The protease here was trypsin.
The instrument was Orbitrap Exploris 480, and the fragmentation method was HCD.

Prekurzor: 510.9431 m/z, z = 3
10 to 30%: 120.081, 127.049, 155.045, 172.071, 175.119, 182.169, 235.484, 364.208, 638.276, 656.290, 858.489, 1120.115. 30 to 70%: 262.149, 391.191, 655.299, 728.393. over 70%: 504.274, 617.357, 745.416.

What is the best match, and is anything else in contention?
GNTGETLIQLLESR
Probability correct: 99%

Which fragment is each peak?
175.12 = y1 +R, 262.15 = y2 +S, 391.19 = y3 +E, 504.27 = y4 +L, 617.36 = y5 +L, 745.42 = y6 +Q, 172.07 = b2 +GN, 728.39 = y6-NH3, 364.21 = y6-H2O++, 155.05 = b2-NH3, 655.30 = b7-H2O, 656.29 = b7-NH3

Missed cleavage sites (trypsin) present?
The peptide contains none.